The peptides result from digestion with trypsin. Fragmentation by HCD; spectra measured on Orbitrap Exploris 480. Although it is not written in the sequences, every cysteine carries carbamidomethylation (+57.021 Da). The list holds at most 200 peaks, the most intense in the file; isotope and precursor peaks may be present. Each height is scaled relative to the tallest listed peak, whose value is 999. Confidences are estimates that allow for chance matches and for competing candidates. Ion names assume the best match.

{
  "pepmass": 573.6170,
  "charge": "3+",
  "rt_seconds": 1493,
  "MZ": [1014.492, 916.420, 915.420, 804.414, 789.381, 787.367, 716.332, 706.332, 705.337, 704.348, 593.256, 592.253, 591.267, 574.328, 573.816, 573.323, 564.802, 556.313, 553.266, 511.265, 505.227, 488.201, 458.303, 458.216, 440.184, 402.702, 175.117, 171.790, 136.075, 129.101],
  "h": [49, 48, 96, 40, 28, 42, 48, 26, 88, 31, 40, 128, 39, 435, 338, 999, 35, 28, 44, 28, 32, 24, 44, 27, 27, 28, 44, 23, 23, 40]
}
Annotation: 505.227: y5 | 592.253: y6 +S | 705.337: y7 +I | 804.414: y8 +V | 402.702: y8++ | 440.184: b4 | 553.266: b5 +I | 716.332: b6 +Y | 787.367: b7 +A | 915.420: b8 +Q | 458.216: b8++ | 1014.492: b9 +V | 129.101: y1-H2O | 488.201: y5-NH3 | 136.075: Imm-Y | 593.256: y6 isotope | 916.420: b8 isotope
Proposed peptides:
1) SSQHIYAQVISADGN[+0.9840]K (0.90)
Theoretical neutral mass: 1717.8271 Da; Stretches of unproven order: S1-H4, A12-K16